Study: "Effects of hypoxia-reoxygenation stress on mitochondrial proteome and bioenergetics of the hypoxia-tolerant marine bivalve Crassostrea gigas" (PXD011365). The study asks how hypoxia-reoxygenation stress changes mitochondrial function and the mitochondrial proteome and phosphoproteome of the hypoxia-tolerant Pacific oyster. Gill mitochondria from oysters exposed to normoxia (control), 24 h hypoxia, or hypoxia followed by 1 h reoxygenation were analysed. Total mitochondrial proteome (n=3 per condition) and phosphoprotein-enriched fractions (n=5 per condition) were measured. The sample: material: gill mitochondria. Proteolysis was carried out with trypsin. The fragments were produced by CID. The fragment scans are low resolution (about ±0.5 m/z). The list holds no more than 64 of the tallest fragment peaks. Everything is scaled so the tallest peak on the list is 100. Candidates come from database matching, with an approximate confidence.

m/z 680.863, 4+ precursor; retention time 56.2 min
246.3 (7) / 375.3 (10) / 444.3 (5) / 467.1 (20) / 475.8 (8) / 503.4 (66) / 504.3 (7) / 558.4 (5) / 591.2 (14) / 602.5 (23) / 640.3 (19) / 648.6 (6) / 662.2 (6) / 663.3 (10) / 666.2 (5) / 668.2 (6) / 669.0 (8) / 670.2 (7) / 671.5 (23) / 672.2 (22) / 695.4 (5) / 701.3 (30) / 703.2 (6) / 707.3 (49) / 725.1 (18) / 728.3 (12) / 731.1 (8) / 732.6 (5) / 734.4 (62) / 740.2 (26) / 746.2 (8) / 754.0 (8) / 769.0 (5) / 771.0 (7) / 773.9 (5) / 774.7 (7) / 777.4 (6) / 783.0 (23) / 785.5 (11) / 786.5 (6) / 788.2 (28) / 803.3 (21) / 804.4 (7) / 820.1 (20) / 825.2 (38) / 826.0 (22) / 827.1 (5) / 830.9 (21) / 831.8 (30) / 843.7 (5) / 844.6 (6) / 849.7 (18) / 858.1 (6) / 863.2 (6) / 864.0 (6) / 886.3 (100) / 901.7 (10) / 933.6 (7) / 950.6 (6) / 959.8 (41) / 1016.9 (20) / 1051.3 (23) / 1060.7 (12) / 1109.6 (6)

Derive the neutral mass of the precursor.
First m/z − 1.00728, then × 4: 2719.423 Da.

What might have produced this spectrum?
MVGGVSPGKGGQVHLGLPVFNSVQEAR
P(correct): 99%

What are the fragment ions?
246.3 (y2); 375.3 (y3); 444.3 (b5); 475.8 (y8(2+)); 503.4 (y4); 504.3 (y4 isotope); 591.2 (b19(3+)); 602.5 (y5); 640.3 (b20(3+)); 671.5 (y6-H2O); 703.2 (b15(2+)); 707.3 (b22(3+)); 731.1 (y21(3+)); 740.2 (b23(3+)); 783.0 (b24(3+)); 785.5 (y7-H2O or a9); 788.2 (b17(2+)); 803.3 (y7); 804.4 (y7 isotope); 849.7 (b26(3+)); 886.3 (b19(2+)); 933.6 (y8-NH3); 959.8 (b20(2+)); 1016.9 (b21(2+)); 1051.3 (b22-H2O(2+)); 1109.6 (b23(2+))